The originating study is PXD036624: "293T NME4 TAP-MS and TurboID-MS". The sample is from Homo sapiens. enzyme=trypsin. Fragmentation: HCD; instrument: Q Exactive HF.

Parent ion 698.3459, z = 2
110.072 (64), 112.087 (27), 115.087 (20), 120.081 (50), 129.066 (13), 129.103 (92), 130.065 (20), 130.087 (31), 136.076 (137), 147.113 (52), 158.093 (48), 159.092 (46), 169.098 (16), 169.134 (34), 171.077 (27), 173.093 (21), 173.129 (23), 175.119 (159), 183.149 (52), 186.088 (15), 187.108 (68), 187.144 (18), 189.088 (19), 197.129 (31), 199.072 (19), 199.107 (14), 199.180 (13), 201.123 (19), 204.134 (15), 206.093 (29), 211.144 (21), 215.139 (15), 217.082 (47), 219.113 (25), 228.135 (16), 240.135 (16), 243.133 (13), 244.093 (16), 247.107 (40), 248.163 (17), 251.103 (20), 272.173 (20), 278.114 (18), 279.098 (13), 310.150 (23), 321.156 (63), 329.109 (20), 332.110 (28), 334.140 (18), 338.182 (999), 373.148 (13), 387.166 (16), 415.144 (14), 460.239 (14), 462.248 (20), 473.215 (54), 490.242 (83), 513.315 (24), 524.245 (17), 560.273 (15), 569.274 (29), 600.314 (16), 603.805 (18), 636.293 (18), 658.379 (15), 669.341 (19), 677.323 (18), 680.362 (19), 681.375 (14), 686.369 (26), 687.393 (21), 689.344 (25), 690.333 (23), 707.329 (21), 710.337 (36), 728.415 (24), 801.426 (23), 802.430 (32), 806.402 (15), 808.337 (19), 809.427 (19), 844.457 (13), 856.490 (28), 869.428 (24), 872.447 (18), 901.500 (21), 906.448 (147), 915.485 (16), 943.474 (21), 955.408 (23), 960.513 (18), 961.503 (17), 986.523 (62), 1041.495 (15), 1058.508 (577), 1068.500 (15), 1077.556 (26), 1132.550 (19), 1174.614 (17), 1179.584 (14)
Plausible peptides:
* [Delta:H(2)C(2)]-YGSRPVWADYR (very likely, 85%)
* something unlisted (long shot, 15%)
Mods: an acetaldehyde adduct on the N-terminus | Cleavages seen: 9 of 10 | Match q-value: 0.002 | Residues whose order the peaks leave open: P5-V6
Fragment assignments:
immonium R-NH3: 112.087
immonium Y: 136.076
y1-NH3: 158.093
immonium W: 159.092
PV-CO internal: 169.134
y1: 175.119
PV internal: 197.129
a2: 219.113
b2: 247.107
DY-CO internal: 251.103
DY internal: 279.098
y2-NH3: 321.156
b3: 334.140
y2: 338.182
a4: 462.248
b4-NH3: 473.215
b4: 490.242
y4: 524.245
PVWAD internal: 569.274
y10^2: 603.805
b6-NH3: 669.341
b6: 686.369
p-H2O^2: 689.344
b7: 872.447
y7: 906.448
a8: 915.485
b8: 943.474
b9: 1058.508
y9-NH3: 1132.550